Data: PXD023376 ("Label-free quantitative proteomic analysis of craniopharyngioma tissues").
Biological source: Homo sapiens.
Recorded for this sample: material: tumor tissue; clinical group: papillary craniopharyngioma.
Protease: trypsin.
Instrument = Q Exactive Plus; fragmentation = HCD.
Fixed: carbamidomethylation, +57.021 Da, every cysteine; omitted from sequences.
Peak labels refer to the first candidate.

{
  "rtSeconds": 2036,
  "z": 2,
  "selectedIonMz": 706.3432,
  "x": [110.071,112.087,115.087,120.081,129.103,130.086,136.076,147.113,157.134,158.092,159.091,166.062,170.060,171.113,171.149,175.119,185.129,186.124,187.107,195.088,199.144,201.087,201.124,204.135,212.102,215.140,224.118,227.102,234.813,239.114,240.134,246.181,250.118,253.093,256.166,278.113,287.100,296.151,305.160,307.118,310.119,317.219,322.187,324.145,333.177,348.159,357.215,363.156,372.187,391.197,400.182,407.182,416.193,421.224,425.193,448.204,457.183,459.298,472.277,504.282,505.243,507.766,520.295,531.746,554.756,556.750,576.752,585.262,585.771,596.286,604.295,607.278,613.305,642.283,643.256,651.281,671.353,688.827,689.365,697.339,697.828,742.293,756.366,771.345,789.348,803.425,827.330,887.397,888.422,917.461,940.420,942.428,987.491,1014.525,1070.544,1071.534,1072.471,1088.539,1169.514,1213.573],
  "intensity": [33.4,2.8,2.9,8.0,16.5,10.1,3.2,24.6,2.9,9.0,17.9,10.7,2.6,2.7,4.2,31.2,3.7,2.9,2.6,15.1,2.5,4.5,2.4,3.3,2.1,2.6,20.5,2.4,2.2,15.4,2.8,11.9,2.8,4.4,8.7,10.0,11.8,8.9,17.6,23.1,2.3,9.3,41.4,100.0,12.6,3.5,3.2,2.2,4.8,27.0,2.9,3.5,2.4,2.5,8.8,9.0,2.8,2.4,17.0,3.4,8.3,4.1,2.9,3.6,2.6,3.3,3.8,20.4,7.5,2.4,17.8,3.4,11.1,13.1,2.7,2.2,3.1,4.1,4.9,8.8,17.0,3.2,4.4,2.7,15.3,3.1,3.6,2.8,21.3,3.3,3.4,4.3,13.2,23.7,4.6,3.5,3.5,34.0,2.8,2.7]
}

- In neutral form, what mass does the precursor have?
  The m/z less the proton mass (1.00728), all multiplied by 2, is 1410.672 Da.

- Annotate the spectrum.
  147.113	y1 +K
333.177	y3 +GE
448.204	y4 +D
585.262	y5 +H
642.283	y6 +G
789.348	y7 +F
888.422	y8 +V
987.491	y9 +V
1088.539	y10 +T
613.305	y11²⁺ +H
324.145	b2 +WH
425.193	b3 +T
129.103	y1-H2O
130.086	y1-NH3
771.345	y7-H2O
604.295	y11-H2O²⁺
407.182	b3-H2O
296.151	a2
697.339	precursor-H2O²⁺
697.828	precursor-NH3²⁺
171.149	int(VV-CO)
195.088	int(GH)
199.144	int(VV)
201.124	int(TV)
239.114	int(HT)
253.093	int(HD)
457.183	int(FGHD)
110.071	imm. H
120.081	imm. F
159.091	imm. W

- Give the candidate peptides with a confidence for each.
  WHTVVFGHDGEK
Match confidence: high, 99%

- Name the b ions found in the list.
  b2 and b3.